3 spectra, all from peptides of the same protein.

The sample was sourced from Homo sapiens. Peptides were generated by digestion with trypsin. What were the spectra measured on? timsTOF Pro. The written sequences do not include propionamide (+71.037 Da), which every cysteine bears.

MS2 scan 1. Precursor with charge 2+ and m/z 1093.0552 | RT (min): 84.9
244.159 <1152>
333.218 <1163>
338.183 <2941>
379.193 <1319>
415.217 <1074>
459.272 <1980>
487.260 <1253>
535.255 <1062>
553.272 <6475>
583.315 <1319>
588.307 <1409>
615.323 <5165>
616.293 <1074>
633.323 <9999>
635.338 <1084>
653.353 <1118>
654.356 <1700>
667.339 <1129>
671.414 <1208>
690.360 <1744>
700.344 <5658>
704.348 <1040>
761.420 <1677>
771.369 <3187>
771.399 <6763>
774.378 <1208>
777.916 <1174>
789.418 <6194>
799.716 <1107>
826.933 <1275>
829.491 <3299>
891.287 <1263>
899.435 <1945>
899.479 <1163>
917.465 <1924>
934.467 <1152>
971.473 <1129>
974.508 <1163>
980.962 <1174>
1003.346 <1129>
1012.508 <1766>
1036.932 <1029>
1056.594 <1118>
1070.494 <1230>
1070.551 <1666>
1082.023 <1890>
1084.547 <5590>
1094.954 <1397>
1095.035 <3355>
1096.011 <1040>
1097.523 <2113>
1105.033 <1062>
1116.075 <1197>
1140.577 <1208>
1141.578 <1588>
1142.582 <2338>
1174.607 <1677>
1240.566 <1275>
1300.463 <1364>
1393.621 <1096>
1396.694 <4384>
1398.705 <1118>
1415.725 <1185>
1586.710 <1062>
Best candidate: FAN(deam)SLVGVQQQLQAFNTYR
Confidence: 0.95
Marked peaks: y2 (338.18) | internal N(deam)SLV (415.22) | y4-H2O (535.26) | y4 (553.27) | b6-H2O (615.32) | b6-NH3 (616.29) | b6 (633.32) | y5 (700.34) | a8 (761.42) | y6 (771.37) | b8-H2O (771.40) | b8 (789.42) | y7 (899.44) | b9-H2O (899.48) | b9 (917.47) | y8 (1012.51) | precursor-NH3^2 (1084.55) | y9 (1140.58) | y9 isotope (1141.58) | y11 (1396.69)

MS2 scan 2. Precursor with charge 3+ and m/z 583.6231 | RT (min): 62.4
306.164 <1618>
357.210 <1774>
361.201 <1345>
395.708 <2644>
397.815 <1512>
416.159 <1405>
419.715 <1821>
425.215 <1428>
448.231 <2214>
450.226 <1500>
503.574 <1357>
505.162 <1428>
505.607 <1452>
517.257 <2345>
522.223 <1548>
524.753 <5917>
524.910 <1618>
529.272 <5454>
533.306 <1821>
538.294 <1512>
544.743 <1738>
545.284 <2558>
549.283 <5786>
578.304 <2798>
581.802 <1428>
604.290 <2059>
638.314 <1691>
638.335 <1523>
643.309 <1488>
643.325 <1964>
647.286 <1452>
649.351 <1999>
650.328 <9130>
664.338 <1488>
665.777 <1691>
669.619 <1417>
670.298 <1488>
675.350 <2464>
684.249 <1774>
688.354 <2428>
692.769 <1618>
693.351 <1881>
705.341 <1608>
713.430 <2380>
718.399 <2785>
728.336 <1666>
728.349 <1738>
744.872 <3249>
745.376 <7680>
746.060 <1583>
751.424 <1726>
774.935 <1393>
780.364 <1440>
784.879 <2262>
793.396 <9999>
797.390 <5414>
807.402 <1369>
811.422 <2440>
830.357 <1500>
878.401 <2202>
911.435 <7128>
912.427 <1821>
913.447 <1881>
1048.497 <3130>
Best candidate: YPNVNIHNFTTSWR
Confidence: 0.99
Marked peaks: y2 (361.20) | b7^2 (419.72) | internal PNVN (425.22) | y3 (448.23) | y8^2 (524.75) | y13^3 (529.27) | y4 (549.28) | y10^2 (638.31) | y5 (650.33) | y12^2 (744.87) | y6-NH3 (780.36) | y13-NH3^2 (784.88) | y13^2 (793.40) | y6 (797.39) | y7 (911.44) | y8 (1048.50)

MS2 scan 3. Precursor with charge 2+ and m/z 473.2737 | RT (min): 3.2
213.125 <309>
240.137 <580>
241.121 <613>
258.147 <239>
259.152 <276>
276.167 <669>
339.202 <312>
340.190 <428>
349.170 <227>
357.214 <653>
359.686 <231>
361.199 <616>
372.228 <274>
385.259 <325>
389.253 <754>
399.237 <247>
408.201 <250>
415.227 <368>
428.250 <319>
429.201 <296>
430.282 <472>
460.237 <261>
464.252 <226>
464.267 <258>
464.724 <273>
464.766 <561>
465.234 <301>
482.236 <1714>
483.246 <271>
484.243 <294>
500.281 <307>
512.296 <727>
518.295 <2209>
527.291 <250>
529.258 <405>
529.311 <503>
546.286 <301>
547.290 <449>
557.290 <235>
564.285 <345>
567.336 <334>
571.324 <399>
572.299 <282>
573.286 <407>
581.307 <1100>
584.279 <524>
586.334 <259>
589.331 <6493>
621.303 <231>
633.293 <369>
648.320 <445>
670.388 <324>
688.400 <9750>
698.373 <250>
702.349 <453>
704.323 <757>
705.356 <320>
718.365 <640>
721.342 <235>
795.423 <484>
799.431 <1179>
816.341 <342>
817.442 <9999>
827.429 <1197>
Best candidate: KEVAELTR
Confidence: 0.99
Marked peaks: b2-H2O (240.14) | b2-NH3 (241.12) | b2 (258.15) | y2 (276.17) | b3-H2O (339.20) | b3-NH3 (340.19) | b3 (357.21) | y3-NH3 (372.23) | y3 (389.25) | b4 (428.25) | internal EVAE (429.20) | precursor-H2O^2 (464.27) | precursor-NH3^2 (464.77) | y4-H2O (500.28) | y4 (518.30) | b5 (557.29) | y5-H2O (571.32) | y5-NH3 (572.30) | y5 (589.33) | b6 (670.39) | y6 (688.40) | y7-H2O (799.43) | y7 (817.44)

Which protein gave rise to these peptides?
Spectrin beta chain, non-erythrocytic 1 (SPTBN1, Q01082).